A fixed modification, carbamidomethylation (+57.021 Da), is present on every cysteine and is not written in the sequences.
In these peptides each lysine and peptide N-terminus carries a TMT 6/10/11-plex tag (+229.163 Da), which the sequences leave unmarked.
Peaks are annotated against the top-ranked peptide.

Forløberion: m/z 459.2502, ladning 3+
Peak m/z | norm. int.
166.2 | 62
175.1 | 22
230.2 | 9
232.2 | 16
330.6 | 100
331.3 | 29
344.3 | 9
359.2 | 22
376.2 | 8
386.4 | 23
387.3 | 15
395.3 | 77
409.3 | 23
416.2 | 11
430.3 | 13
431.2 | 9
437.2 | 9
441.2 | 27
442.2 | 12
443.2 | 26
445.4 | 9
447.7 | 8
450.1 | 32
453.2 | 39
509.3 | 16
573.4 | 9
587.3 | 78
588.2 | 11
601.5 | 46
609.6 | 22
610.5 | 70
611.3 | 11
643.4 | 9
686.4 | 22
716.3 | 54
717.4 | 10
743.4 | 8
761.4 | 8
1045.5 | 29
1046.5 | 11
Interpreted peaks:
- 166.2: y(2)++
- 175.1: y(1)
- 330.6: y(5)++
- 331.3: y(2) or a(1)
- 359.2: b(1)
- 386.4: y(6)-H2O++
- 395.3: y(6)++
- 430.3: a(2)
- 443.2: y(3)-NH3
- 453.2: precursor-H2O+++
- 509.3: y(8)++
- 573.4: y(4)
- 587.3: b(3)
- 588.2: b(3) iso1
- 601.5: b(8)++
- 643.4: y(5)-NH3
- 716.3: b(4)
- 717.4: b(4) iso1
- 1045.5: b(7)
- 1046.5: b(7) iso1
Plausible peptides:
1. EVEESLERR [almost certain]
Formula: C54[13C]4H99N16[15N]O21 | Monoisotopic mass: 1374.7306 Da | Error: -1.3 ppm | Intensity explained: 67% | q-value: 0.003 | Taxon: Rattus norvegicus | Neutral mass: 1374.729 Da | Order not fixed by the main ion series: V2-E3, L6-E7

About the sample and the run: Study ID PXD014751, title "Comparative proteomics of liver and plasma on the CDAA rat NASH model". The sample comes from Rattus norvegicus. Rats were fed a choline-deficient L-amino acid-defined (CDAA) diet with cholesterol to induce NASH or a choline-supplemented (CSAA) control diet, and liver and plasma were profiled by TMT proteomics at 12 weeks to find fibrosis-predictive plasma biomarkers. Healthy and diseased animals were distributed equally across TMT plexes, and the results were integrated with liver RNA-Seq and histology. Liver homogenised, or plasma depleted of six abundant proteins; SDS denaturation, TCEP/iodoacetamide, acetone precipitation, trypsin/LysC digest, TMT labelling, high-pH reversed-phase fractionation into 8 fractions; nanoLC C18 75 cm, Orbitrap Fusion Lumos SPS-MS3. Digestion protease: trypsin. Acquired on Orbitrap Fusion Lumos with CID. Low-resolution MS/MS; allow 0.5 m/z on fragment masses.